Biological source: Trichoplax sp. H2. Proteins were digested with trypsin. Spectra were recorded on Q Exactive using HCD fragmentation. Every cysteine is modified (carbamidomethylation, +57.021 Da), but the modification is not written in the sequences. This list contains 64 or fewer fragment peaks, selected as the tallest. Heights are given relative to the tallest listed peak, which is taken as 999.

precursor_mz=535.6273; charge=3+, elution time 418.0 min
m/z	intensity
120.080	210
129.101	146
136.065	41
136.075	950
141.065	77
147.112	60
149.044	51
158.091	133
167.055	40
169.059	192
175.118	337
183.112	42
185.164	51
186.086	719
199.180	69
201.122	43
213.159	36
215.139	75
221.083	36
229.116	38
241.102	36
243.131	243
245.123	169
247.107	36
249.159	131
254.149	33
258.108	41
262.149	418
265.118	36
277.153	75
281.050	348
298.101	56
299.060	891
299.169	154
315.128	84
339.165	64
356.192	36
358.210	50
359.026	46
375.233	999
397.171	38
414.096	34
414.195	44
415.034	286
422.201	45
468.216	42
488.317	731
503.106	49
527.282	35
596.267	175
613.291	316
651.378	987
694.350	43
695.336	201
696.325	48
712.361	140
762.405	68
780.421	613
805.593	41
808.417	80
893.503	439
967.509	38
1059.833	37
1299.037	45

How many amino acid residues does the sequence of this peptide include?
Its length is 14 residues.

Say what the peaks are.
175.118 y1 | 262.149 y2 | 375.233 y3 | 488.317 y4 | 651.378 y5 | 780.421 y6 | 893.503 y7 | 186.086 b2 | 299.169 b3 | 356.192 b4 | 613.291 b6 | 712.361 b7 | 245.123 y2-NH3 | 358.210 y3-NH3 | 762.405 y6-H2O | 169.059 b2-NH3 | 339.165 b4-NH3 | 596.267 b6-NH3 | 694.350 b7-H2O | 695.336 b7-NH3 | 808.417 b8-NH3 | 158.091 a2 | 183.112 internal IS-H2O | 185.164 internal VL-CO | 201.122 internal IS | 213.159 internal VL | 215.139 internal LE-CO | 229.116 internal EV | 243.131 internal LE | 249.159 internal YL-CO | 258.108 internal QE | 277.153 internal YL | 315.128 internal GQE | 414.195 internal GQEV | 136.075 Y immonium

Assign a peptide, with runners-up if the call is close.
{"ANIGQEVLEYLISR": 0.99}

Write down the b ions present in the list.
b2, b3, b4, b6 and b7.

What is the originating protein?
Nucleolar protein 6 (TRIADDRAFT_32058, B3SA13, Trichoplax adhaerens), residues 440 to 453.

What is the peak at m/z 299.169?
What appears at m/z 299.169 is b3, namely the first 3 residues (ANI), charge 1+.